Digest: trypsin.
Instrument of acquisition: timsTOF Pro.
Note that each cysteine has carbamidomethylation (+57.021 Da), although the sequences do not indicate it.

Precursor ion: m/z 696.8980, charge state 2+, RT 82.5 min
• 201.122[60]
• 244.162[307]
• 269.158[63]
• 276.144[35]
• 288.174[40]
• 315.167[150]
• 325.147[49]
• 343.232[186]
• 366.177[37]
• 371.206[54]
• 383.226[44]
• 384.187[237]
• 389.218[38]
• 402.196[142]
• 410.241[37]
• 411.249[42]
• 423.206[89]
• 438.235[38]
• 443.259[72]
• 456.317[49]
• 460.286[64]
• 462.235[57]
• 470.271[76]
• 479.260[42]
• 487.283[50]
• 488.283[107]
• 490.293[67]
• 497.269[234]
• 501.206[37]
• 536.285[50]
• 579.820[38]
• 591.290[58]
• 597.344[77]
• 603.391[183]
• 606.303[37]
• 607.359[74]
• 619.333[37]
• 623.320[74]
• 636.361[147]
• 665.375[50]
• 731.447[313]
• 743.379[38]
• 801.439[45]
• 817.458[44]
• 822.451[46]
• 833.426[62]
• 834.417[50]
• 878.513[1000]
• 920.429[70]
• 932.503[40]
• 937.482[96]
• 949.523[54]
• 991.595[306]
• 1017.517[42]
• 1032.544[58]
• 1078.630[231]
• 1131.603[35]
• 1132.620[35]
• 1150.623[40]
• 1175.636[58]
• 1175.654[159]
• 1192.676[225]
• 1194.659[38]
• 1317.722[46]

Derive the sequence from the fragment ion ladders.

Converting the precursor at m/z 696.8980 (2+) to neutral mass gives 1391.781 Da.

y series, reading in from the C-terminus, initial value water plus a proton (19.018):
y2 244.162: +225.144 = perhaps K + P (order unknown)
y3 343.232: +99.070 = V
y4 456.317: +113.085 = L/I
y5 603.391: +147.074 = F
y6 731.447: +128.056 = Q
y7 878.513: +147.066 = F
y8 991.595: +113.082 = L/I
y9 1078.630: +87.035 = S
y10 1192.676: +114.046 = N
Delta (MH+ - last y): 200.11 = perhaps L/I + S, or T + V (order unknown)

b ions in order from the N-terminus, measured from a proton (1.007):
b2 201.122: +200.115 = perhaps L/I + S, or T + V (order unknown)
b3 315.167: +114.045 = N
b4 402.196: +87.029 = S
b ion 937.482: +535.286 = a stretch that the mass alone does not identify

The steps fix [200.115 Da]NSLFQFLV[225.144 Da], where a mass stands for residues that they leave open. L is written for L/I.

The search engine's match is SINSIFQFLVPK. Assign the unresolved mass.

Gap 200.115 -> SI (200.116)
Gap 225.144 -> PK (225.148)
Calculated mass 1391.781 Da; observed 1391.781 Da.

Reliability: 0.99
Assignments:
- y7, 878.513
- y6, 731.447
- y2, 244.162
- y8, 991.595
- b4-18, 384.187
- b5-18, 497.269
- y9, 1078.630
- y10, 1192.676
- y3, 343.232
- y5, 603.391
- y10-17, 1175.654
- b3, 315.167
- b4, 402.196
- int(QFLV), 488.283
- b8, 937.482
- int(FQF), 423.206
- b2, 201.122
- b9-18, 1032.544
- int(NSIF), 462.235
- int(IFQF), 536.285
- y4, 456.317
- int(IFQ), 389.218
- b10-17, 1132.620
- b10-18, 1131.603